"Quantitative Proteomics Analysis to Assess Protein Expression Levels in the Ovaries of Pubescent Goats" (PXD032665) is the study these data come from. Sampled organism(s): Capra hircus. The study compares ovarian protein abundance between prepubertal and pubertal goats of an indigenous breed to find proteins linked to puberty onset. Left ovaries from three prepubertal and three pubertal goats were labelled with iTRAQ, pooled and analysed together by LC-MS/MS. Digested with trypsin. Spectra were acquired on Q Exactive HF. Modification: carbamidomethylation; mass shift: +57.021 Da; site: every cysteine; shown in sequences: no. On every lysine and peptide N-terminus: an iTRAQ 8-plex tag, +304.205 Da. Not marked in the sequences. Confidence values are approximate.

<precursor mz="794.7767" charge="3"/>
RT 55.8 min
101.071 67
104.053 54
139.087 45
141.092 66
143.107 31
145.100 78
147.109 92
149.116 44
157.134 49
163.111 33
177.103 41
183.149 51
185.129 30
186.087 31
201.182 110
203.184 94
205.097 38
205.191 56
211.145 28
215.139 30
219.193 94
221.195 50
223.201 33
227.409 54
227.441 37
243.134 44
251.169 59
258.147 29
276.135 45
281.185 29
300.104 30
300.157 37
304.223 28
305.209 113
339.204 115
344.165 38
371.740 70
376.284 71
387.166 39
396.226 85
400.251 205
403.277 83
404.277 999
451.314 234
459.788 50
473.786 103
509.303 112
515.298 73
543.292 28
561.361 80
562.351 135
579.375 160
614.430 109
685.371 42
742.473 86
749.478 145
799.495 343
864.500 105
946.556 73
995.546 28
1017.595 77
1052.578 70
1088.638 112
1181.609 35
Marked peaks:
101.071  imm. Q
104.053  imm. M
157.134  int(AL-CO)
177.103  int(GF-CO)
183.149  int(PL-CO)
185.129  int(AL)
186.087  int(QG)
205.097  int(GF)
211.145  int(PL)
215.139  int(LE-CO)
243.134  int(LE)
276.135  int(GFA)
300.157  int(LEG)
305.209  whole tag
339.204  int(PLQ)
376.284  a1+
396.226  int(PLQG)
404.277  b1+
451.314  y1+
543.292  int(PLQGF)
561.361  y2-H2O+
562.351  y2-NH3+
579.375  y2+
742.473  b4+
749.478  y4+
799.495  b5+
864.500  y5+
946.556  b6+
995.546  y6+
1017.595  b7+
1052.578  y7+
1088.638  b8+
1181.609  y8+
Peptide candidates: {"VPLQGFAALEGMN(+0.98)GIQK": 0.99}
Mods: deamidation on N13
Formula: C93[13C]14H176N26[15N]2O30S
Cleavages seen: 13 of 16
Taxon: Capra hircus
Order taken from the database: P2-Q4, G14-I15